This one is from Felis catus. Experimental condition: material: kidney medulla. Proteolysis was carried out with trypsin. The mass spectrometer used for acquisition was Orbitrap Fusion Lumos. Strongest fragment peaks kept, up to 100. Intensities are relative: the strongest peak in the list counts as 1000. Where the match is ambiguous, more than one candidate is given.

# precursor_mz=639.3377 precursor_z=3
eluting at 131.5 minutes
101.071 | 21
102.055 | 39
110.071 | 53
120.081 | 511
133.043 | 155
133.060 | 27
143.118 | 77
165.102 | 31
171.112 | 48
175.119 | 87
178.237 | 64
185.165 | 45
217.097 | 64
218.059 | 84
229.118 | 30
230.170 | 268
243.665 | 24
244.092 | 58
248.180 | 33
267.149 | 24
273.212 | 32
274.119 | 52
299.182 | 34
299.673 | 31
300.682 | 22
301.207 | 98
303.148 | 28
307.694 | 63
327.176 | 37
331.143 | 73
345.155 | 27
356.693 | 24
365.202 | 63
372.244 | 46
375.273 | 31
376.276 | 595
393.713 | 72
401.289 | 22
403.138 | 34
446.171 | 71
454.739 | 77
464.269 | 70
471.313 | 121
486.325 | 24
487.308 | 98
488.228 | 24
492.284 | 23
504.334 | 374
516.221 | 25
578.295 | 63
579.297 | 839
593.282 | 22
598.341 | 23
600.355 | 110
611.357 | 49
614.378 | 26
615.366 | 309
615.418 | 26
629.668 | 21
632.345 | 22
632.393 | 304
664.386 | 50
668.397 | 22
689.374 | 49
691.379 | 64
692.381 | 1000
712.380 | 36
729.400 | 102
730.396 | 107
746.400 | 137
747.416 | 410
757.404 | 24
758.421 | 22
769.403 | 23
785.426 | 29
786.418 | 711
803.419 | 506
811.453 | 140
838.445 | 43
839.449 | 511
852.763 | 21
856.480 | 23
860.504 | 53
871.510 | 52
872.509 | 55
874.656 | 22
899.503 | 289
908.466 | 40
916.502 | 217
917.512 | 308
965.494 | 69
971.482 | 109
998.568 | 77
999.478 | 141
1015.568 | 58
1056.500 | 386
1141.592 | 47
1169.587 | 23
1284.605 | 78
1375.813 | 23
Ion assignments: 376.28 (y1), 504.33 (y2), 632.39 (y3), 747.42 (y4), 860.50 (y5), 301.21 (b1), 464.27 (b2), 579.30 (b3), 692.38 (b4), 839.45 (b5), 999.48 (b6), 1056.50 (b7), 1169.59 (b8), 1284.61 (b9), 486.33 (y2-H2O), 487.31 (y2-NH3), 614.38 (y3-H2O), 615.37 (y3-NH3), 730.40 (y4-NH3), 273.21 (a1), 664.39 (a4), 811.45 (a5), 971.48 (a6), 1141.59 (a8), 143.12 (internal GL-CO), 171.11 (internal GL), 218.06 (internal C[+57.0215]G), 229.12 (internal DL), 244.09 (internal DQ), 331.14 (internal C[+57.0215]GL), 446.17 (internal C[+57.0215]GLD), 101.07 (imm(Q)), 120.08 (imm(F)), 133.04 (imm(C(cam))), 230.17 (cleaved tag)
Sequence: [+229.1629]-AYDLFC[+57.0215]GLDQQK[+229.1629]
Probability correct: 99%
Elemental formula: C80[13C]8H136N18[15N]2O25S
Theoretical neutral mass: 1914.9915 Da
Precursor error: -0.1 ppm
Share of listed intensity explained: 61%
Cleavages seen: 11 of 11
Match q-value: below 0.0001
Precursor neutral mass: 1914.991 Da